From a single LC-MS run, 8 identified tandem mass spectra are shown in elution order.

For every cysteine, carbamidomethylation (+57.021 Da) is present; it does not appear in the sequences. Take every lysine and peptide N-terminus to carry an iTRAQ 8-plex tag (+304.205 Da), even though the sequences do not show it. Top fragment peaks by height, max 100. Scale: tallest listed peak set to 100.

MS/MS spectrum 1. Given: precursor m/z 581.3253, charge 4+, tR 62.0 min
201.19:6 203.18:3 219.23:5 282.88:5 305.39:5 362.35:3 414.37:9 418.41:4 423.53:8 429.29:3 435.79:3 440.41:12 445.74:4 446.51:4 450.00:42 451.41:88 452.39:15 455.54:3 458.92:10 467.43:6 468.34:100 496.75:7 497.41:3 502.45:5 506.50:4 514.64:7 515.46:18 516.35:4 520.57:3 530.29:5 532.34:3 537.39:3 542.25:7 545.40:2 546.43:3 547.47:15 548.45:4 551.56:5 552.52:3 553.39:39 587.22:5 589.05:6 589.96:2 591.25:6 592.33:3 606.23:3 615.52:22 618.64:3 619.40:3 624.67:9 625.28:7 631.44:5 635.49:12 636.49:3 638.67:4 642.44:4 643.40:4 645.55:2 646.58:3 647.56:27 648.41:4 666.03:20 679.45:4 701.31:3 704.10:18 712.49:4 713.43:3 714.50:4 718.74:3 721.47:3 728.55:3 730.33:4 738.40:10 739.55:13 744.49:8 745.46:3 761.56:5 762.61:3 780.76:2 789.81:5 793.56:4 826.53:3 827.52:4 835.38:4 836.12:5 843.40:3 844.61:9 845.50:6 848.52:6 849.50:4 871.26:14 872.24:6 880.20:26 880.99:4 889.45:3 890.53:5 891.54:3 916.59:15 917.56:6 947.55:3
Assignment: GPDGLTALEATDNQAIK, probability 0.99
Residues the ladder does not order: P2-G4, E9-A10, D12-Q14
Labelled peaks:
| m/z | ion |
|---|---|
| 451.41 | y1 +K |
| 635.49 | y3 +AI |
| 647.56 | y9++ |
| 704.10 | y10++ +L |
| 739.55 | y11++ +A |
| 362.35 | b1 +G |
| 631.44 | b4 +PDG |
| 744.49 | b5 +L |
| 916.59 | b7 +TA |
| 458.92 | b7++ |
| 515.46 | b8++ +L |
| 615.52 | b10++ +EA |
| 666.03 | b11++ +T |
| 844.61 | b14++ +DNQ |
| 880.20 | b15++ +A |
| 827.52 | b6-H2O |
| 871.26 | b15-H2O++ |
| 547.47 | y2-NH3 or y7++ |
| 452.39 | y1 isotope |
| 636.49 | y3 isotope |
| 745.46 | b5 isotope |
| 917.56 | b7 isotope |

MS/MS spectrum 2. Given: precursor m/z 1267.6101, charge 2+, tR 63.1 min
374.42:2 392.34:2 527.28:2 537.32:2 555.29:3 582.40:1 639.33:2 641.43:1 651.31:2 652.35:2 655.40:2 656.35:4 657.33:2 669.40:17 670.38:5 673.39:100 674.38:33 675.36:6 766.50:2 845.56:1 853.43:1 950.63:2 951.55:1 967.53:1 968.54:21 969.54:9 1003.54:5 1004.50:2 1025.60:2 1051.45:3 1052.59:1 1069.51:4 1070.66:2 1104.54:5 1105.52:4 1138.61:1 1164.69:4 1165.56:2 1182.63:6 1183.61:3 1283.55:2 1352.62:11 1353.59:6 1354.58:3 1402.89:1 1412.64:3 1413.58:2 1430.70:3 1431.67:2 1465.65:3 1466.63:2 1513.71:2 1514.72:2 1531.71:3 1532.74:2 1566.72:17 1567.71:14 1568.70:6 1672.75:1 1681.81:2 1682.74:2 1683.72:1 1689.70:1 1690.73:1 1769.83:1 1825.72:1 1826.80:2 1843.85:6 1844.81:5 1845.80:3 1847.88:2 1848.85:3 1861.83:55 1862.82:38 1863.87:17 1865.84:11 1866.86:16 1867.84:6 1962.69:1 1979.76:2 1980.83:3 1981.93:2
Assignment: SYNPSDTITFTGTGDPQLCR, probability 0.99
Residues the ladder does not order: S1-Y2, P4-D6, T9-F10, G12-D15, P16-R20
Labelled peaks:
| m/z | ion |
|---|---|
| 673.39 | y5 |
| 1003.54 | y9 |
| 1104.54 | y10 +T |
| 1352.62 | y12 +TF |
| 1465.65 | y13 +I |
| 1566.72 | y14 +T |
| 1865.84 | y17 +PSD |
| 555.29 | b2 +SY |
| 669.40 | b3 +N |
| 968.54 | b6 +PSD |
| 1069.51 | b7 +T |
| 1182.63 | b8 +I |
| 1430.70 | b10 +TF |
| 1531.71 | b11 +T |
| 1861.83 | b15 |
| 655.40 | y5-H2O |
| 656.35 | y5-NH3 |
| 1848.85 | y17-NH3 |
| 537.32 | b2-H2O |
| 1051.45 | b7-H2O |
| 1164.69 | b8-H2O |
| 1412.64 | b10-H2O |
| 1843.85 | b15-H2O |
| 641.43 | a3 |
| 657.33 | y5-NH3 isotope |
| 670.38 | b3 isotope |
| 674.38 | y5 isotope |
| 969.54 | b6 isotope |
| 1004.50 | y9 isotope |
| 1070.66 | b7 isotope |
| 1105.52 | y10 isotope |
| 1183.61 | b8 isotope |
| 1353.59 | y12 isotope |
| 1413.58 | b10-H2O isotope |
| 1431.67 | b10 isotope |
| 1466.63 | y13 isotope |
| 1532.74 | b11 isotope |
| 1567.71 | y14 isotope |
| 1862.82 | b15 isotope |
| 1866.86 | y17 isotope |

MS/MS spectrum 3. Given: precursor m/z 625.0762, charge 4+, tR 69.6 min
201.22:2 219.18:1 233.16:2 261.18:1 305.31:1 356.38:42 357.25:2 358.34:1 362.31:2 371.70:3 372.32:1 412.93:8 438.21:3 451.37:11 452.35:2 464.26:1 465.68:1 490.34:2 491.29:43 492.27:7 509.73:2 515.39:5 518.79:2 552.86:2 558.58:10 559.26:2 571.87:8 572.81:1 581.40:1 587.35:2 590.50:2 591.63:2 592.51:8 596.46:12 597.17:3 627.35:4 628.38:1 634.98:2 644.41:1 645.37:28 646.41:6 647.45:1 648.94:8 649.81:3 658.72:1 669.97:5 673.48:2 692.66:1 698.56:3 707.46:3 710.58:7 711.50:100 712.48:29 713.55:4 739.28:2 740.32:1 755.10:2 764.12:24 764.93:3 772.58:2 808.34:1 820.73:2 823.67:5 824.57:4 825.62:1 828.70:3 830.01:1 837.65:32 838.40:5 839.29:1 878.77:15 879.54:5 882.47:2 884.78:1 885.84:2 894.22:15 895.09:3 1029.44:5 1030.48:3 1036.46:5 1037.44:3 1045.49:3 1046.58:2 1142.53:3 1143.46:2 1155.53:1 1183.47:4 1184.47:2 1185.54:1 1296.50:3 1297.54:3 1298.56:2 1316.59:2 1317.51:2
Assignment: GEPGPPDCDSPLFLPYK, probability 0.99
Residues the ladder does not order: G1-E2, P3-G4, P6-S10, P15-Y16
Labelled peaks:
| m/z | ion |
|---|---|
| 451.37 | y1 +K |
| 711.50 | y3 +PY |
| 356.38 | y3++ |
| 412.93 | y4++ +L |
| 878.77 | y12++ |
| 491.29 | b2 +GE |
| 645.37 | b4 +PG |
| 1316.59 | b10 |
| 707.46 | b11++ +P |
| 764.12 | b12++ +L |
| 837.65 | b13++ +F |
| 894.22 | b14++ +L |
| 596.46 | y2-H2O |
| 627.35 | b4-H2O |
| 452.35 | y1 isotope |
| 492.27 | b2 isotope |
| 628.38 | b4-H2O isotope |
| 646.41 | b4 isotope |
| 712.48 | y3 isotope |
| 1317.51 | b10 isotope |

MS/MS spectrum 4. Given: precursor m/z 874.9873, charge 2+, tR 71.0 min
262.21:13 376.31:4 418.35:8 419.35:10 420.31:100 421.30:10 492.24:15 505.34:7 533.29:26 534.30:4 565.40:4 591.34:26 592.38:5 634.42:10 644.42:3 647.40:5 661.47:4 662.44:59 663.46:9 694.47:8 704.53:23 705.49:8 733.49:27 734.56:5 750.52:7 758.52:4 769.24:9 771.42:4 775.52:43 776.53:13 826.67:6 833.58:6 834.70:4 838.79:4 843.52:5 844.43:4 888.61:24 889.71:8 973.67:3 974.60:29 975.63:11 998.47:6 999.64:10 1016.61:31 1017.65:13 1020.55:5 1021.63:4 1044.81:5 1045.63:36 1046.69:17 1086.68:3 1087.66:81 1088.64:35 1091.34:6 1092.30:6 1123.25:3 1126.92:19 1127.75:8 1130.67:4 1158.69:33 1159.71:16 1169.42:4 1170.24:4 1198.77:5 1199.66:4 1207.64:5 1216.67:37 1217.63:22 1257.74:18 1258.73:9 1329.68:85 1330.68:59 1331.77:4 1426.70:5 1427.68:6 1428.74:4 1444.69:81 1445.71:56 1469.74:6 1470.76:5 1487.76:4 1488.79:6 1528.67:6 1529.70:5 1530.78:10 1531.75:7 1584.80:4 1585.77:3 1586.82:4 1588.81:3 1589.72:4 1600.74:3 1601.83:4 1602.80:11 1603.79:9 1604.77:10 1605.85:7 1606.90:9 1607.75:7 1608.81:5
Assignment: DLEAQIAIVTESR, probability 0.99
Residues the ladder does not order: T10-E11, S12-R13
Labelled peaks:
| m/z | ion |
|---|---|
| 262.21 | y2 +SR |
| 492.24 | y4 +TE |
| 591.34 | y5 +V |
| 704.53 | y6 +I |
| 775.52 | y7 +A |
| 888.61 | y8 +I |
| 1016.61 | y9 +Q |
| 1087.66 | y10 +A |
| 1216.67 | y11 +E |
| 1329.68 | y12 +L |
| 420.31 | b1 +D |
| 533.29 | b2 +L |
| 662.44 | b3 +E |
| 733.49 | b4 +A |
| 974.60 | b6 +QI |
| 1045.63 | b7 +A |
| 1158.69 | b8 +I |
| 1257.74 | b9 +V |
| 1487.76 | b11 +TE |
| 758.52 | y7-NH3 |
| 999.64 | y9-NH3 |
| 1198.77 | y11-H2O |
| 644.42 | b3-H2O |
| 843.52 | b5-H2O |
| 505.34 | a2 |
| 634.42 | a3 |
| 833.58 | a5 |
| 1130.67 | a8 |
| 421.30 | b1 isotope |
| 534.30 | b2 isotope |
| 592.38 | y5 isotope |
| 663.46 | b3 isotope |
| 734.56 | b4 isotope |
| 776.53 | y7 isotope |
| 889.71 | y8 isotope |
| 975.63 | b6 isotope |
| 1017.65 | y9 isotope |
| 1046.69 | b7 isotope |
| 1088.64 | y10 isotope |
| 1159.71 | b8 isotope |
| 1217.63 | y11 isotope |
| 1258.73 | b9 isotope |
| 1330.68 | y12 isotope |

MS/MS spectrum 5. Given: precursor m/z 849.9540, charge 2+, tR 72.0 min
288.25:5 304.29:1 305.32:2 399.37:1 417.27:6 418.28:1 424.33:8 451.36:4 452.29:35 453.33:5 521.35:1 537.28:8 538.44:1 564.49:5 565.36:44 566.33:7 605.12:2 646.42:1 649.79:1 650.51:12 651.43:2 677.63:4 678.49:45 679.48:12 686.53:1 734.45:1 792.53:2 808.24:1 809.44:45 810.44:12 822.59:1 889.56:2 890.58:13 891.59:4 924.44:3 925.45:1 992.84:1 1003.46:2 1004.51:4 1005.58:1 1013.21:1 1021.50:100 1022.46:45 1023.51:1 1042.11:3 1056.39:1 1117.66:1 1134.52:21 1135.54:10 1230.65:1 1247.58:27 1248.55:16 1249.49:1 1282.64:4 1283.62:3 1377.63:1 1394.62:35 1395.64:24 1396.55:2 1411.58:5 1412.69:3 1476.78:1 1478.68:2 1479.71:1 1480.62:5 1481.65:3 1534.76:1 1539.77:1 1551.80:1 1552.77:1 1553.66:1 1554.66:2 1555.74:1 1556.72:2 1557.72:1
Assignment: FLIPDYNDEIR, probability 0.99
Residues the ladder does not order: Y6-D8, I10-R11
Labelled peaks:
| m/z | ion |
|---|---|
| 288.25 | y2 +IR |
| 417.27 | y3 +E |
| 809.44 | y6 +YND |
| 924.44 | y7 +D |
| 1021.50 | y8 +P |
| 1134.52 | y9 +I |
| 1247.58 | y10 +L |
| 452.29 | b1 +F |
| 565.36 | b2 +L |
| 678.49 | b3 +I |
| 890.58 | b5 +PD |
| 1282.64 | b8 +YND |
| 1411.58 | b9 +E |
| 1004.51 | y8-NH3 |
| 1394.62 | b9-NH3 |
| 424.33 | a1 |
| 537.28 | a2 |
| 650.51 | a3 |
| 418.28 | y3 isotope |
| 453.33 | b1 isotope |
| 566.33 | b2 isotope |
| 679.48 | b3 isotope |
| 810.44 | y6 isotope |
| 891.59 | b5 isotope |
| 925.45 | y7 isotope |
| 1005.58 | y8-NH3 isotope |
| 1022.46 | y8 isotope |
| 1135.54 | y9 isotope |
| 1248.55 | y10 isotope |
| 1283.62 | b8 isotope |
| 1395.64 | b9-NH3 isotope |
| 1412.69 | b9 isotope |

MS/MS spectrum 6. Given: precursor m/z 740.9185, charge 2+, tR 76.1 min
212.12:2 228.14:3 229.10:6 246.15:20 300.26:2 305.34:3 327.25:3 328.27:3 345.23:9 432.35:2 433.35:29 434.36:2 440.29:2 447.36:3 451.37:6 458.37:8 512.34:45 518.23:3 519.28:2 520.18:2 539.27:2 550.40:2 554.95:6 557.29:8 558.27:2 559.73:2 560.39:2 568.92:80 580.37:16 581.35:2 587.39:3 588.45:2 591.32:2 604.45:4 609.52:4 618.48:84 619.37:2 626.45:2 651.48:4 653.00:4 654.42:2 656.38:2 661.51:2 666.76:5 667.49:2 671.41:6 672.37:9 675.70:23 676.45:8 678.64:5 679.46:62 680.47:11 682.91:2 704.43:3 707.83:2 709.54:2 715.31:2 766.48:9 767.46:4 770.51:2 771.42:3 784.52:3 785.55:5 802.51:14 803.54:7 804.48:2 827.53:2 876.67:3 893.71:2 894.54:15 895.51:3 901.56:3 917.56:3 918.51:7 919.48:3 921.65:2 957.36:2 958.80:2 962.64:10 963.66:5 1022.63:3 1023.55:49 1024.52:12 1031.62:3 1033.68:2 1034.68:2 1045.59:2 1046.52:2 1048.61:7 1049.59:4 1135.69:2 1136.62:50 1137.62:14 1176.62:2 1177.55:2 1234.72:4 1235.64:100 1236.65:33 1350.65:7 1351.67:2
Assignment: QFVSQELVNL, probability 0.99
Residues the ladder does not order: N9-L10
Labelled peaks:
| m/z | ion |
|---|---|
| 246.15 | y2 +NL |
| 345.23 | y3 +V |
| 458.37 | y4 +L |
| 587.39 | y5 +E |
| 802.51 | y7 +SQ |
| 901.56 | y8 +V |
| 1048.61 | y9 +F |
| 433.35 | b1 +Q |
| 580.37 | b2 +F |
| 679.46 | b3 +V |
| 766.48 | b4 +S |
| 894.54 | b5 +Q |
| 1023.55 | b6 +E |
| 1136.62 | b7 +L |
| 1235.64 | b8 +V |
| 228.14 | y2-H2O |
| 229.10 | y2-NH3 |
| 327.25 | y3-H2O |
| 328.27 | y3-NH3 |
| 440.29 | y4-H2O |
| 784.52 | y7-H2O |
| 1031.62 | y9-NH3 |
| 661.51 | b3-H2O |
| 651.48 | a3 |
| 434.36 | b1 isotope |
| 581.35 | b2 isotope |
| 680.47 | b3 isotope |
| 767.46 | b4 isotope |
| 803.54 | y7 isotope |
| 895.51 | b5 isotope |
| 1024.52 | b6 isotope |
| 1049.59 | y9 isotope |
| 1137.62 | b7 isotope |
| 1236.65 | b8 isotope |

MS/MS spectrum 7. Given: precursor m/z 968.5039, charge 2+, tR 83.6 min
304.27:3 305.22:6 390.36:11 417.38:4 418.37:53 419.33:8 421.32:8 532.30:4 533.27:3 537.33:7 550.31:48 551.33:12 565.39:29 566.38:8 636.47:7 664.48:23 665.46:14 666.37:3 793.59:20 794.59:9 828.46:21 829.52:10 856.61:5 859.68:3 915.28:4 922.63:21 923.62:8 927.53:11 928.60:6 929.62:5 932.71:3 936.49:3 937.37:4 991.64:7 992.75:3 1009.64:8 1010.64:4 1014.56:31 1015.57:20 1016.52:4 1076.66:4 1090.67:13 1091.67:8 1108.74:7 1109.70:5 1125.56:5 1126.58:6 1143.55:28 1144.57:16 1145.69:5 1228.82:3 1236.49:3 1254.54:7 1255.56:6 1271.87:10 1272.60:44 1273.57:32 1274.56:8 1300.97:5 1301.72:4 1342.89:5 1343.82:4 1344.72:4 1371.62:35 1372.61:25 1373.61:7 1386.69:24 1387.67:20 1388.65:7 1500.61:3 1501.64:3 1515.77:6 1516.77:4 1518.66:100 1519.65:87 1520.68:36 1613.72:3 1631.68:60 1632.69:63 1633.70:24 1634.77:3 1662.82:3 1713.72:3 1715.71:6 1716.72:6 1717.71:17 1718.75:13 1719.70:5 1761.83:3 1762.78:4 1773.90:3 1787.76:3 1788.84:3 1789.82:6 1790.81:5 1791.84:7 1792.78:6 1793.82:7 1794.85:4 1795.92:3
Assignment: IFVEESVYDEFVR, probability 0.99
Residues the ladder does not order: none
Labelled peaks:
| m/z | ion |
|---|---|
| 421.32 | y3 +FVR |
| 550.31 | y4 +E |
| 828.46 | y6 +YD |
| 927.53 | y7 +V |
| 1014.56 | y8 +S |
| 1143.55 | y9 +E |
| 1272.60 | y10 +E |
| 1371.62 | y11 +V |
| 1518.66 | y12 +F |
| 418.37 | b1 +I |
| 565.39 | b2 +F |
| 664.48 | b3 +V |
| 793.59 | b4 +E |
| 922.63 | b5 +E |
| 1009.64 | b6 +S |
| 1108.74 | b7 +V |
| 1271.87 | b8 +Y |
| 1386.69 | b9 +D |
| 1515.77 | b10 +E |
| 1662.82 | b11 +F |
| 1761.83 | b12 +V |
| 532.30 | y4-H2O |
| 1125.56 | y9-H2O |
| 1126.58 | y9-NH3 |
| 1254.54 | y10-H2O |
| 991.64 | b6-H2O |
| 1090.67 | b7-H2O |
| 390.36 | a1 |
| 537.33 | a2 |
| 636.47 | a3 |
| 419.33 | b1 isotope |
| 551.33 | y4 isotope |
| 566.38 | b2 isotope |
| 794.59 | b4 isotope |
| 829.52 | y6 isotope |
| 923.62 | b5 isotope |
| 928.60 | y7 isotope |
| 992.75 | b6-H2O isotope |
| 1010.64 | b6 isotope |
| 1015.57 | y8 isotope |
| 1091.67 | b7-H2O isotope |
| 1109.70 | b7 isotope |
| 1144.57 | y9 isotope |
| 1273.57 | y10 isotope |
| 1372.61 | y11 isotope |
| 1387.67 | b9 isotope |
| 1516.77 | b10 isotope |
| 1519.65 | y12 isotope |

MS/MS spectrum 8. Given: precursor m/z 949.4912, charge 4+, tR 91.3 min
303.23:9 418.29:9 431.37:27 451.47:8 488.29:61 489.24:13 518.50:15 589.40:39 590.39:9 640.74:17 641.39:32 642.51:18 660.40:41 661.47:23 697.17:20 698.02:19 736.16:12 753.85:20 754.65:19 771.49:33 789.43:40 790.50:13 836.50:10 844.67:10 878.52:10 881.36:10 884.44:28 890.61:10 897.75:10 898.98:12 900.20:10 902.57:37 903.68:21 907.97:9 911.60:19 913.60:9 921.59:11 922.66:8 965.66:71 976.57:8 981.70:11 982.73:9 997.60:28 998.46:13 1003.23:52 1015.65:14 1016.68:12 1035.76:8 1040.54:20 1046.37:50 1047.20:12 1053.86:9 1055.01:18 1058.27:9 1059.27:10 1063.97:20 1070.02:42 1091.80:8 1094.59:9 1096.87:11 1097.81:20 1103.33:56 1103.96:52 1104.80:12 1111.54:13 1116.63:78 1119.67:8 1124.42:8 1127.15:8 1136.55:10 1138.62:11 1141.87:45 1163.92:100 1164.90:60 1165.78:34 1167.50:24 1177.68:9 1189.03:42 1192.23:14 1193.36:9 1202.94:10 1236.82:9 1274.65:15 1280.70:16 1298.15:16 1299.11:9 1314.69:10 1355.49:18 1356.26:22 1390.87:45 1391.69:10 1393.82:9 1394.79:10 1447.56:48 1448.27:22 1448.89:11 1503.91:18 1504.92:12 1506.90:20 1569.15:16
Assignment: IYEETLNILLYEAQDGRGPDNALLEATGGAAGR, probability 0.99
Residues the ladder does not order: Y2-N7, Y11-R17, P19-D20, G29-A30, A31-R33
Labelled peaks:
| m/z | ion |
|---|---|
| 303.23 | y3 +AGR |
| 431.37 | y5 +GA |
| 488.29 | y6 +G |
| 589.40 | y7 +T |
| 660.40 | y8 +A |
| 789.43 | y9 +E |
| 902.57 | y10 +L |
| 1015.65 | y11 +L |
| 1314.69 | y26++ |
| 418.29 | b1 +I |
| 1280.70 | b8 |
| 1393.82 | b9 +L |
| 1506.90 | b10 +L |
| 1163.92 | b17++ |
| 1192.23 | b18++ +G |
| 1298.15 | b20++ +PD |
| 1355.49 | b21++ +N |
| 1390.87 | b22++ +A |
| 1447.56 | b23++ +L |
| 1503.91 | b24++ +L |
| 997.60 | y11-H2O |
| 1394.79 | y15-H2O |
| 489.24 | y6 isotope |
| 590.39 | y7 isotope |
| 661.47 | y8 isotope |
| 790.50 | y9 isotope |
| 903.68 | y10 isotope |
| 998.46 | y11-H2O isotope |
| 1016.68 | y11 isotope |

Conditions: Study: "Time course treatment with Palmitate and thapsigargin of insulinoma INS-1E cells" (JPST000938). Source organism: Rattus rattus. The sample: material: INS-1E insulinoma cells; strain: INS-1E. For digestion, trypsin was used. Acquired on LTQ Orbitrap Velos with CID. Expect fragment mass errors of up to 0.5 m/z.